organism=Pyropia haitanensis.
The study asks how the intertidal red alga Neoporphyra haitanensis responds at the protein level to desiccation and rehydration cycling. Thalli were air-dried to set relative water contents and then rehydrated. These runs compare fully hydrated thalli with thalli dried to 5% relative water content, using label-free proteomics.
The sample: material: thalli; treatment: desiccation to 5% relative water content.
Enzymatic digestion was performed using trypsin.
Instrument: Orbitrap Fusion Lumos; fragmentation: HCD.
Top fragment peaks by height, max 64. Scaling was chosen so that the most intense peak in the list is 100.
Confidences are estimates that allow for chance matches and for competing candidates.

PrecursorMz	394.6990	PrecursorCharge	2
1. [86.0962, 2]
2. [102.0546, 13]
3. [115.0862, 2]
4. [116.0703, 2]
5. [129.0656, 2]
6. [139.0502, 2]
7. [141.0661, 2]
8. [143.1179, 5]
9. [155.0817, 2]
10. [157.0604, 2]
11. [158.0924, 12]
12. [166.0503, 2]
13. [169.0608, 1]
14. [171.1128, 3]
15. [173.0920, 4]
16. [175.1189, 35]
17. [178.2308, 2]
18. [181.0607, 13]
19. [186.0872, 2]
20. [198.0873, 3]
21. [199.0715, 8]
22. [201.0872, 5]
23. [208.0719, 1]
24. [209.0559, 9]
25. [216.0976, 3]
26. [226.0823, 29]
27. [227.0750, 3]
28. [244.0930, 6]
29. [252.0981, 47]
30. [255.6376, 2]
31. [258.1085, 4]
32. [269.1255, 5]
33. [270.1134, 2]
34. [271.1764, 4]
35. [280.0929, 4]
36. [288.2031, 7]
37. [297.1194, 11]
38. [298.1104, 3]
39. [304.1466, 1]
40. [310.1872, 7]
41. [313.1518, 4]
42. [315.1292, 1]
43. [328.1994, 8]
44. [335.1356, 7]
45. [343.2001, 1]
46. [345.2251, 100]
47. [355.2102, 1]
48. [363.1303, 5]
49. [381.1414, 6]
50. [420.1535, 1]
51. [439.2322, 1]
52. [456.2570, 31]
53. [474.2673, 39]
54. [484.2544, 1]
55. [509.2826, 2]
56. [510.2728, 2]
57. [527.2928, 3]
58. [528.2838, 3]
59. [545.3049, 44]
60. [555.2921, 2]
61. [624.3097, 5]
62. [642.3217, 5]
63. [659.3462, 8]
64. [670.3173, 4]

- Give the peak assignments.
  y3 (345.2251), y5 (545.3049), y4 (474.2673), y1 (175.1189), y4-H2O (456.2570), b2-H2O (226.0823), a1 (102.0546), y1-NH3 (158.0924), b3-H2O (297.1194), y6 (659.3462), y3-NH3 (328.1994), y2 (288.2031), b2 (244.0930), GL-CO internal (143.1179), AE internal (201.0872), y6-NH3 (642.3217), AEG internal (258.1085), y2-NH3 (271.1764), AE-CO internal (173.0920), y5-H2O (527.2928), GL internal (171.1128), a2 (216.0976), L/I immonium (86.0962), NA internal (186.0872), b3 (315.1292)

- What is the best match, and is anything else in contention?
  ENAEGLR (99%)